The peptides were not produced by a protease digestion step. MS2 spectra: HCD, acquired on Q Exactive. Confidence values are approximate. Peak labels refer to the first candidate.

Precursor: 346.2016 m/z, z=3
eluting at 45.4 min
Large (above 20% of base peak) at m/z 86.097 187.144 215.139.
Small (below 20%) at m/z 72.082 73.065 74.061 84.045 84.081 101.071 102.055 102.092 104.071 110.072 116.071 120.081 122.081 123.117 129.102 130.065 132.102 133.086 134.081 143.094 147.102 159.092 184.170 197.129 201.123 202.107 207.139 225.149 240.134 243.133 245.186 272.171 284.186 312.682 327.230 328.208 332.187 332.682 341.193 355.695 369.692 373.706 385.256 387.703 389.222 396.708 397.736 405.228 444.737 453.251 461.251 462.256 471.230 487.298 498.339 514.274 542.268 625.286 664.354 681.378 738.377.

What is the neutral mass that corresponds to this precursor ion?
Subtract 1.00728 from the m/z and multiply the result by 3: 1035.583 Da.

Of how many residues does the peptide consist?
The peptide is 9 residues long.

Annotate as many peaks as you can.
132.102 y1 | 487.298 y4 | 312.682 y5^2 | 681.378 y6 | 341.193 y6^2 | 397.736 y7^2 | 462.256 y8^2 | 243.133 b2 | 389.222 b7^2 | 453.251 b8^2 | 664.354 y6-17 | 332.682 y6-17^2 | 444.737 b8-17^2 | 215.139 a2 | 84.045 E-18 immonium | 86.097 L/I immonium | 101.071 Q immonium | 102.055 E immonium | 110.072 H immonium

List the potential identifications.
LELGHRAQL - 0.99

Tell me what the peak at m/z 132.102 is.
Ion y1 is the peak at m/z 132.102: the last residue (L), charge 1+.